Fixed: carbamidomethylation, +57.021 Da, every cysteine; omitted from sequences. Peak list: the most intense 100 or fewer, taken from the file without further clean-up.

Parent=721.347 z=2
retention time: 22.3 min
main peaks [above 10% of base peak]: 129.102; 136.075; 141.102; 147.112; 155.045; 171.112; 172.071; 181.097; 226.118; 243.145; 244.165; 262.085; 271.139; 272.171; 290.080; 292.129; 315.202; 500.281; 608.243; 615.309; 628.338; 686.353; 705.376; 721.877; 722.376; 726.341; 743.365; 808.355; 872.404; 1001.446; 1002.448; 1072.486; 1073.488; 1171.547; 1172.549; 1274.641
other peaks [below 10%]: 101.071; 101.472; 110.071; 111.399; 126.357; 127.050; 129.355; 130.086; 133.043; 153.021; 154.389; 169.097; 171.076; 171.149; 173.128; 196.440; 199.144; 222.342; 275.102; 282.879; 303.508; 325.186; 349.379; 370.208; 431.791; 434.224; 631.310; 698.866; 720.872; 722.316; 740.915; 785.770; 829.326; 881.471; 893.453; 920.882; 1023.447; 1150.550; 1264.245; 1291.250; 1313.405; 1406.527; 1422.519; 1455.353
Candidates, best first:
1) GNVVAEEQDGQAPK (0.99)
Modifications: none | Chemical formula: C59H96N18O24 | Theoretical neutral mass: 1440.6845 Da | Bonds covered: 11 of 13 | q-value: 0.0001 | Source protein: Ribosome production factor 2 homolog (RPF2, A0A671U0M9) | Position in protein: 289-302 | Organism: Sparus aurata | Neutral mass: 1440.679 Da
Ion assignments:
imm(Q): 101.071
y1-H2O: 129.102
y1-NH3: 130.086
int(AP-CO): 141.102
y1: 147.112
b2-NH3: 155.045
int(AP): 169.097
int(VA): 171.112
int(VV-CO): 171.149
b2: 172.071
int(VV): 199.144
a3: 243.145
y2: 244.165
b3: 271.139
y3: 315.202
b4: 370.208
y5: 500.281
y6: 615.309
y7-NH3: 726.341
y7: 743.365
y8: 872.404
y9: 1001.446
y9+i: 1002.448
y10: 1072.486
y10+i: 1073.488
y11: 1171.547
y11+i: 1172.549

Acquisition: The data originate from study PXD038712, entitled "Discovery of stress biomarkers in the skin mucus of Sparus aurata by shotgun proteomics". organism=Sparus aurata. Proteins were proteolysed with trypsin. The mass spectrometer was Q Exactive.